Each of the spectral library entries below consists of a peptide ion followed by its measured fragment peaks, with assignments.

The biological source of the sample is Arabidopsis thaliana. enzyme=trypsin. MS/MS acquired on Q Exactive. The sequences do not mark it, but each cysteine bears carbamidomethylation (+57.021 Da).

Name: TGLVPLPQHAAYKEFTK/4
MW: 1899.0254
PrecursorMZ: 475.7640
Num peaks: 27
365.678 12
440.560 11 y11(3+)
484.318 18
505.252 6 internal PQHAA
510.610 7 y13(3+)
521.817 13
524.271 3 y4
536.798 8
547.787 22 y9(2+)
578.354 6
581.365 9 b6
593.347 7
603.303 8 y10-NH3(2+)
617.302 5
633.299 11
642.818 9
651.341 11 y11-H2O(2+)
660.342 100 y11(2+)
668.316 6 internal PQHAAY
694.452 4
716.884 12 y12(2+)
730.346 32
765.408 13 y13(2+)
815.432 7 y6
886.466 14 y7
957.503 21 y8
1094.559 29 y9
Confidence: 99%

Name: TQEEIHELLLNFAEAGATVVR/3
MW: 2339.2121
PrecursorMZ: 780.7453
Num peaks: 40
434.201 5 b7(2+)
474.308 11 y4
476.741 4
490.739 9 b8(2+)
538.277 5 b9-H2O(2+)
545.340 11 y5
547.285 13 b9(2+)
602.364 70 y6
603.818 7 b10(2+)
648.330 7
652.330 6 b11-NH3(2+)
660.846 17 b11(2+)
673.401 71 y7
719.363 5
734.380 20 b12(2+)
738.344 9 b6
751.381 4
784.427 9 y8-H2O
802.443 100 y8
855.467 6 y9-H2O
864.451 9
867.386 21 b7
873.479 87 y9
878.428 7
905.445 13
962.465 8 b8-H2O
980.466 58 b8
1020.546 33 y10
1029.564 4
1059.505 11
1065.571 4
1075.541 13 b9-H2O
1091.568 14
1093.553 91 b9
1118.551 5
1134.589 39 y11
1206.631 37 b10
1247.671 15 y12
1320.677 51 b11
1467.750 12 b12
Confidence: 99%